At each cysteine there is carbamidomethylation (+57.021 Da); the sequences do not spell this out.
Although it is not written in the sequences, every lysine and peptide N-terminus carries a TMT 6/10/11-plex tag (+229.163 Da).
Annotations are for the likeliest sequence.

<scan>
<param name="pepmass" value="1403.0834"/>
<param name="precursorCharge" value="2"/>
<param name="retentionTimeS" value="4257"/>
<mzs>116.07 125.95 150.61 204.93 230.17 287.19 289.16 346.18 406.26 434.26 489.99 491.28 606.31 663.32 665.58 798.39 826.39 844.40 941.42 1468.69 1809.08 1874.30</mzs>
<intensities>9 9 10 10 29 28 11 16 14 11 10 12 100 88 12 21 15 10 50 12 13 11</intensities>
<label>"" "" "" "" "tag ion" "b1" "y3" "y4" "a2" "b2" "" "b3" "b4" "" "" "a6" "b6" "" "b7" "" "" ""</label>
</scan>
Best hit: GFGDGYN[Deamidated]GY[Phospho]GGGPGGGNFGGSPGYGGGR (possible, 60%); else GFGDGYNGYGGGPGGGNFGGS[Phospho]PGYGGGR as its M+1 isotope (unlikely, 25%)
From protein: Heterogeneous nuclear ribonucleoproteins A2/B1 (HNRNPA2B1, P22626)
Protein positions: 239-266
Species: Homo sapiens

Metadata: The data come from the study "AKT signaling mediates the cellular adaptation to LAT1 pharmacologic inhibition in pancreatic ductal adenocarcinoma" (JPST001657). Derived from Homo sapiens. The protein sample was treated with trypsin for digestion. The spectra were recorded on Q Exactive.